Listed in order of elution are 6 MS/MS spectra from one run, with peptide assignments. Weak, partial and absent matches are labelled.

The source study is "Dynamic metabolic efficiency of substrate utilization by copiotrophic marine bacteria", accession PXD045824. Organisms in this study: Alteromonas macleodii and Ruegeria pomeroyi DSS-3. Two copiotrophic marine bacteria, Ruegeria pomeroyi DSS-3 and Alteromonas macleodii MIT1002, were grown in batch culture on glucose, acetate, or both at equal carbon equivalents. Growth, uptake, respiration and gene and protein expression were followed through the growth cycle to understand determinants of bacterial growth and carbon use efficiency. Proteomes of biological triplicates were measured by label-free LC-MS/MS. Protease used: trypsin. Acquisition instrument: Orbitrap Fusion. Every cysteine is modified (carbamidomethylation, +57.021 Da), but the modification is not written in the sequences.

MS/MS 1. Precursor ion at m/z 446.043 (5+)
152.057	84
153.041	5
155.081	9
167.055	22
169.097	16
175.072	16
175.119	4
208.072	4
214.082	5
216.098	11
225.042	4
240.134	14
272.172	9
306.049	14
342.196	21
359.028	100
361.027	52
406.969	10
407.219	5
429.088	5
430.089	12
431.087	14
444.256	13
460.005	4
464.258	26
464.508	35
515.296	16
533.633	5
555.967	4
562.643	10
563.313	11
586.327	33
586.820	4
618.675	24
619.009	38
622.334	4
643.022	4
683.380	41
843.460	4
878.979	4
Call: no peptide assigned

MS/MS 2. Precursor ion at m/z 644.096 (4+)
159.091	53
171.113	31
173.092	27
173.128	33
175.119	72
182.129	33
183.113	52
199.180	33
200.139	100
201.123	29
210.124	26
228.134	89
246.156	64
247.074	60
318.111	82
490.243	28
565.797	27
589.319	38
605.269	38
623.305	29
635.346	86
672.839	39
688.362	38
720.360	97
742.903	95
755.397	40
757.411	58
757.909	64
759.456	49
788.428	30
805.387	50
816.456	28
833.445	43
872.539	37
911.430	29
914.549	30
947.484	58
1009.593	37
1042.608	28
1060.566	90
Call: not identified

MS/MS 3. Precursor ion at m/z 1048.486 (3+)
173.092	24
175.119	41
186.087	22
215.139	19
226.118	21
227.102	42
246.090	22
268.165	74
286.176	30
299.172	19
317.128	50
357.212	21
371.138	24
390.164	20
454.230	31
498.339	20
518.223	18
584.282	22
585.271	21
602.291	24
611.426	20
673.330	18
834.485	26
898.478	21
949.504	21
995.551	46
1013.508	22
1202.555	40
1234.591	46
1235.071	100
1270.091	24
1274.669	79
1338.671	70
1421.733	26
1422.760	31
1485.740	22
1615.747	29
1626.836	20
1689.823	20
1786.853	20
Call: unknown

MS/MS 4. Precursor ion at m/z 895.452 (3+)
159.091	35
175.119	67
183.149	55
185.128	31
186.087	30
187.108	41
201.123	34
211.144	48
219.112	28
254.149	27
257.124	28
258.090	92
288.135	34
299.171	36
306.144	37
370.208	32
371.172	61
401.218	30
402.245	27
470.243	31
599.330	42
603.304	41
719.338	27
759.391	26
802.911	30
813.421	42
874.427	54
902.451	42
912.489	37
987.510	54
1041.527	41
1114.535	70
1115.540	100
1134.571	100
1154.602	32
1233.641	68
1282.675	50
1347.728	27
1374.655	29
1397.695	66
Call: unidentified
Some peaks fit a peptide that may have been co-isolated: FASLIDADSGQAIDGAIEVVDSHTVR [z=3] - 175.12 y1, 219.11 b2, 306.14 b3, 599.33 y5, 813.42 y7, 912.49 y8, 1041.53 y9, 1282.68 y12, 1397.70 y13

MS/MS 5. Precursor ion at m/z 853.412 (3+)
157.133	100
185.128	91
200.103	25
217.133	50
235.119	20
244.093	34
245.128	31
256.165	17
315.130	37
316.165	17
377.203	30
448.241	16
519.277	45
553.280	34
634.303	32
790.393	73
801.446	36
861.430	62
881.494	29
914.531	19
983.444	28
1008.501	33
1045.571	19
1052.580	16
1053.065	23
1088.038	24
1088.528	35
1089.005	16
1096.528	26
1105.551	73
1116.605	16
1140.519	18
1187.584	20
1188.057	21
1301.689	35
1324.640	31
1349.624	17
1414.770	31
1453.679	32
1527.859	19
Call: no confident match
Some peaks fit a peptide that may have been co-isolated: AANEAGVGEPHLINAAMLAELEALR [z=3] - 801.45 y7, 914.53 y8, 1045.57 y9, 1116.61 y10, 1301.69 y12, 1414.77 y13, 1527.86 y14

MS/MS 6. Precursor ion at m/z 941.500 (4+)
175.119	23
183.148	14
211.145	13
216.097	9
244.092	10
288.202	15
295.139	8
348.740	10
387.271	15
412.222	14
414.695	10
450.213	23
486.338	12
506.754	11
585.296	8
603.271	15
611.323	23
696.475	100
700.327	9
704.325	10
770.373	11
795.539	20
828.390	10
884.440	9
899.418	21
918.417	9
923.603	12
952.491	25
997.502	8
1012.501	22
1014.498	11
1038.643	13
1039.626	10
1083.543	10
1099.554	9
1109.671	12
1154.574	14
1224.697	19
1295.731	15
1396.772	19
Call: not identified
Some peaks fit a peptide that may have been co-isolated: GKNDGIDIAGAPGSAVSAAEAGTVAAITADADQVPIVVIR [z=4] - 175.12 y1, 288.20 y2, 387.27 y3, 486.34 y4, 585.30 b6, 696.48 y6, 700.33 b7, 923.60 y8, 1012.50 b11, 1109.67 y10, 1224.70 y11, 1295.73 y12, 1396.77 y13